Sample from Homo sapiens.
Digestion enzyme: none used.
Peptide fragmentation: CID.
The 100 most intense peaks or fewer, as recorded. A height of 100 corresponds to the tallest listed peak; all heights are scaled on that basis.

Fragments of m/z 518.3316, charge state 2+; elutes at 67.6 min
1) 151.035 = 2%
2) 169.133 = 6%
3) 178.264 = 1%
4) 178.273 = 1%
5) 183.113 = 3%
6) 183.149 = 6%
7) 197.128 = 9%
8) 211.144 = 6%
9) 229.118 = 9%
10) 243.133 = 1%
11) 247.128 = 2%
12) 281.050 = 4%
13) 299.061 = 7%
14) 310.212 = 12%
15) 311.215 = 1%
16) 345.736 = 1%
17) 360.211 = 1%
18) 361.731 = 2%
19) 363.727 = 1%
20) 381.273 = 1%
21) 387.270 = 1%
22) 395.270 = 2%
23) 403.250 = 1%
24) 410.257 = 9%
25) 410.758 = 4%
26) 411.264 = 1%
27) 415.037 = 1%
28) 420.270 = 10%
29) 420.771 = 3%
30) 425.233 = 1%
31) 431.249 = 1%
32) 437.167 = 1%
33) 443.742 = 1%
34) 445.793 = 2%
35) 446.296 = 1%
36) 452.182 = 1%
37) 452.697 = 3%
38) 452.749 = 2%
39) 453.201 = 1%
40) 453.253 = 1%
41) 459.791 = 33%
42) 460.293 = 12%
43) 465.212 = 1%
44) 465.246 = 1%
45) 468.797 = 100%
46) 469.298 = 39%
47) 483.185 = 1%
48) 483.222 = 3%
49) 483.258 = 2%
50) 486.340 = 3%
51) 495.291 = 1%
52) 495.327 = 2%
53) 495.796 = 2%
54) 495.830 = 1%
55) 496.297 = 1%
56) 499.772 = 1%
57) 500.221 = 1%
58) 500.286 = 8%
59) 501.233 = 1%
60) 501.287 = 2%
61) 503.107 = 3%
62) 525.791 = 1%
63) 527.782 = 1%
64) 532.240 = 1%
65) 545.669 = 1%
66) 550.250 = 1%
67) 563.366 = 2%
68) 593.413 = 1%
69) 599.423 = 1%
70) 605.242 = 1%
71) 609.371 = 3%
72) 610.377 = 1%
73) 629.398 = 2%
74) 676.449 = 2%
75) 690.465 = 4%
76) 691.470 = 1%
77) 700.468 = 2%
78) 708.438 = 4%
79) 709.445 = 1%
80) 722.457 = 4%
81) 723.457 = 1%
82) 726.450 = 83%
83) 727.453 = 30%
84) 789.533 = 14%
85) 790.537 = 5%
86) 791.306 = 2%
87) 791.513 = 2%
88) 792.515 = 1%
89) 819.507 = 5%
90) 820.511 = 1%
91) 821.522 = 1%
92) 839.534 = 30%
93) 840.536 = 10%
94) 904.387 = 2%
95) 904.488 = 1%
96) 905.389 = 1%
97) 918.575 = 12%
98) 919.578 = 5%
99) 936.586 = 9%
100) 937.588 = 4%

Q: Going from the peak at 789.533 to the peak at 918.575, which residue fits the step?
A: Between the peaks lies a gap of 129.042, matching glutamate (E), for which the residue mass is 129.043.

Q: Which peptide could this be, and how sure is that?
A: VPLPRLLEV, probability 99%

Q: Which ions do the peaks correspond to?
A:
m/z 169.133: a2+
m/z 183.149: PL-CO internal
m/z 197.128: b2+
m/z 211.144: PL internal
m/z 229.118: y2-H2O+
m/z 243.133: LE internal
m/z 247.128: y2+
m/z 310.212: b3+
m/z 311.215: b3+ isotope
m/z 360.211: y3+
m/z 363.727: y6++
m/z 395.270: b7++
m/z 420.270: y7++
m/z 420.771: y7++ isotope
m/z 459.791: b8++
m/z 460.293: b8++ isotope
m/z 468.797: y8++
m/z 469.298: y8++ isotope
m/z 563.366: b5+
m/z 609.371: PRLLE internal
m/z 610.377: PRLLE internal isotope
m/z 629.398: y5+
m/z 676.449: b6+
m/z 690.465: PLPRLL internal
m/z 691.470: PLPRLL internal isotope
m/z 708.438: y6-H2O+
m/z 709.445: y6-H2O+ isotope
m/z 726.450: y6+
m/z 727.453: y6+ isotope
m/z 789.533: b7+
m/z 790.537: b7+ isotope
m/z 839.534: y7+
m/z 840.536: y7+ isotope
m/z 918.575: b8+
m/z 919.578: b8+ isotope
m/z 936.586: y8+
m/z 937.588: y8+ isotope

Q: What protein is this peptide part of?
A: Nuclear pore complex protein Nup155 (NUP155, O75694), residues 1294 to 1302.